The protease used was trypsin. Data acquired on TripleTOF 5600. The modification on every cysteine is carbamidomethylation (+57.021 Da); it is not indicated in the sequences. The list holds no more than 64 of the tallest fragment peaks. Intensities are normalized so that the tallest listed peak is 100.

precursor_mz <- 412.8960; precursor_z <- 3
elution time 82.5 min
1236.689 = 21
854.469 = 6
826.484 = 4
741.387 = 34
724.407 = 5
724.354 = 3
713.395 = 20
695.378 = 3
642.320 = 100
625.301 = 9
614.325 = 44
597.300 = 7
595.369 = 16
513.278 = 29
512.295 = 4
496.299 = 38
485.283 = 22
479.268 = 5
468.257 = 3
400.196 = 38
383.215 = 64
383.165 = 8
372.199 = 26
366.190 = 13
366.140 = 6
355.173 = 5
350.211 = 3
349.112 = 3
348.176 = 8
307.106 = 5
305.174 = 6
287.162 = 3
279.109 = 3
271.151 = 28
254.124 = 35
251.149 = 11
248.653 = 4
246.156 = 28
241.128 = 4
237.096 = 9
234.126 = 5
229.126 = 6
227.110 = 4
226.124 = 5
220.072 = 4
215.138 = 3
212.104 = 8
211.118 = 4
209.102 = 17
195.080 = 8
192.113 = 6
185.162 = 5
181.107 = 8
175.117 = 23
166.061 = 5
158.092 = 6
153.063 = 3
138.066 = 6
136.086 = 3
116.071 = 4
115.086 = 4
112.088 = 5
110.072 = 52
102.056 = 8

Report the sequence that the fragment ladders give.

For precursor m/z 412.8960 and charge 3+: neutral mass 1235.666 Da.

y ions in order from the C-terminus, measured from water plus a proton (19.018):
y1 175.117: +156.099 = R
y2 246.156: +71.039 = A
y3 383.215: +137.059 = H
y4 496.299: +113.084 = L/I
y5 595.369: +99.070 = V
y6 724.407: +129.038 = E
MH+ minus the last y ion: 512.27 = unidentified residues

Reading from the N-terminal end, the b series starts at a proton (1.007):
b2 271.151: +270.144 = a gap consistent with N + R
b3 400.196: +129.045 = E
b4 513.278: +113.082 = L/I
b5 642.320: +129.042 = E
b6 741.387: +99.067 = V
b7 854.469: +113.082 = L/I
End of the b ladder to MH+ - H2O: 364.19 = unidentified residues

That gives [gap 270.144]ELEVLHAR; these steps do not settle the rest. Read L as L or I.

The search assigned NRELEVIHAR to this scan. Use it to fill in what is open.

- NR: calculated 270.144, observed 270.144
Whole peptide: calculated 1235.673 Da, measured 1235.666.

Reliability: highly likely
Peaks accounted for: 642.320 b5, 383.215 y3, 110.072 immonium H, 614.325 a5, 496.299 y4, 400.196 b3, 254.124 b2-17, 741.387 b6, 513.278 b4, 246.156 y2, 271.151 b2, 372.199 a3, 175.117 y1, 485.283 a4, 1236.689 precursor, 713.395 a6, 209.102 internal-HA, 595.369 y5, 366.190 y3-17, 251.149 internal-IH, 625.301 b5-17, 102.056 immonium E, 383.165 b3-17, 181.107 internal-HA-28, 229.126 y2-17, 158.092 y1-17, 854.469 b7, 192.113 y3(2+), 112.088 immonium R-17, 479.268 y4-17, 724.407 y6, 248.653 y4(2+), 724.354 b6-17